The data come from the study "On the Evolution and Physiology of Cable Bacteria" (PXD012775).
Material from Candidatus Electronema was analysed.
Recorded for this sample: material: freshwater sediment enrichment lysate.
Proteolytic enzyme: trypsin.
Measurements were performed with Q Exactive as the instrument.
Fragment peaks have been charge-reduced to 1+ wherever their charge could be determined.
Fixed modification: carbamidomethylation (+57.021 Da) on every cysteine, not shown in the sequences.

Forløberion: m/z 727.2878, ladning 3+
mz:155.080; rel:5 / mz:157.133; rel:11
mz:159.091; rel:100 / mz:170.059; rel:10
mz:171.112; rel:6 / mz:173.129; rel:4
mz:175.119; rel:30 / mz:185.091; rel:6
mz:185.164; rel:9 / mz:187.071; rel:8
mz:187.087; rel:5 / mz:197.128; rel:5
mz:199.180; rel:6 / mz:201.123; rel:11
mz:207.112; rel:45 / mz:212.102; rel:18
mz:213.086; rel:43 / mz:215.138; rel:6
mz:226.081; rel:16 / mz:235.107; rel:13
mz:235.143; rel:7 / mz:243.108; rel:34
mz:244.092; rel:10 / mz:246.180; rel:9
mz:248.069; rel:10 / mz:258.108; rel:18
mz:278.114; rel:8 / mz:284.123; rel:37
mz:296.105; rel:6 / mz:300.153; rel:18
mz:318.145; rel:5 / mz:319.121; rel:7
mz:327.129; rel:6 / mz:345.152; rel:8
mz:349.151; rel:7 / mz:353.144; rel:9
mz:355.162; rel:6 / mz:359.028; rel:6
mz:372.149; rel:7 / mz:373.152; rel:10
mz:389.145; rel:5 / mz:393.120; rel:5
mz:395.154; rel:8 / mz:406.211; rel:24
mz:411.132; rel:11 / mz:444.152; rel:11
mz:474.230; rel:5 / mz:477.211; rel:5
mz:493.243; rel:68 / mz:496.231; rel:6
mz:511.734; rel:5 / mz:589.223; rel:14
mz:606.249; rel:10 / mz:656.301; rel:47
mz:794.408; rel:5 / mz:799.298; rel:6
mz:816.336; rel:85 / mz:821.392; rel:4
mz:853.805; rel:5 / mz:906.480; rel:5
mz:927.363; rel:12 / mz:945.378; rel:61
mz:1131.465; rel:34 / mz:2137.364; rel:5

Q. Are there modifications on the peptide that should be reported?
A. None.

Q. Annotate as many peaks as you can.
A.
159.091,Imm-W
185.091,internal PD-CO
187.071,internal DA
207.112,a2
213.086,internal PD
235.107,b2
243.108,internal NQ
246.180,y2
248.069,internal SC
258.108,internal QE
278.114,internal YN
284.123,internal PDA
349.151,b3
355.162,internal QEP
372.149,internal NQE
393.120,internal CYS-H2O
406.211,y3
411.132,internal CYS
444.152,internal PDAC
477.211,b4
493.243,y4
589.223,b5-NH3
606.249,b5
656.301,y5
799.298,y6-NH3
816.336,y6
927.363,y7-H2O
945.378,y7
1131.465,y8

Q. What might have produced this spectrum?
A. AYNQEPDACWECYSCVK
Confidence: 0.99

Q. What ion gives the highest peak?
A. The ion at m/z 159.091 is Imm-W, corresponding to the immonium ion of tryptophan.

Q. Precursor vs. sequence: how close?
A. That is an error of -1.3 ppm, since the calculated m/z is 727.2888.

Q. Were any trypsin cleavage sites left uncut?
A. Missed cleavages: none.

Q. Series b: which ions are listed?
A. b2, b3, b4 and b5.